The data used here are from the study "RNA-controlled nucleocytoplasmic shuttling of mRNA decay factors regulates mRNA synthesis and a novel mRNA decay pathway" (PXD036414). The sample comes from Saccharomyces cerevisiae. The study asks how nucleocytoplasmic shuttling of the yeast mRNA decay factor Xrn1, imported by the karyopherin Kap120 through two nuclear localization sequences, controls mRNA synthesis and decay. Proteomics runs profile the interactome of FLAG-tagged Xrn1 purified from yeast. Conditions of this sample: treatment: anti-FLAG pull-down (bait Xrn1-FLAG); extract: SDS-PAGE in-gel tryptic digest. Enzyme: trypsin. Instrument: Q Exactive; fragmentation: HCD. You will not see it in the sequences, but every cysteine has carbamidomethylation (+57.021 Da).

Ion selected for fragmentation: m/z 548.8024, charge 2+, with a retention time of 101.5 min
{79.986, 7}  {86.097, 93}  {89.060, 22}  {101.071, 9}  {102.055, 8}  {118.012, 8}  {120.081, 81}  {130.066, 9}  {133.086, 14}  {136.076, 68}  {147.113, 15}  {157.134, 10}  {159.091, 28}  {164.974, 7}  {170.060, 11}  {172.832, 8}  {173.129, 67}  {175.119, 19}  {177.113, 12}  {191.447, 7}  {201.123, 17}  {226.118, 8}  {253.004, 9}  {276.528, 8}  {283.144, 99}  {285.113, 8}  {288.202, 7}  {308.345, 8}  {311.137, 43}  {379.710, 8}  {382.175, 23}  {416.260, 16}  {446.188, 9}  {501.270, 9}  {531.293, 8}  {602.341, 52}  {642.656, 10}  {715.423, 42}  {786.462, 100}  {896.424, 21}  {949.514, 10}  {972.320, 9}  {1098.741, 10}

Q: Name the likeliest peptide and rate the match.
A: FYALWLQR [99%]

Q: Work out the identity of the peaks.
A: 175.12: y1, 416.26: y3, 602.34: y4, 715.42: y5, 786.46: y6, 949.51: y7, 311.14: b2, 382.18: b3, 283.14: a2, 86.10: Imm-L/I, 101.07: Imm-Q, 120.08: Imm-F, 136.08: Imm-Y, 159.09: Imm-W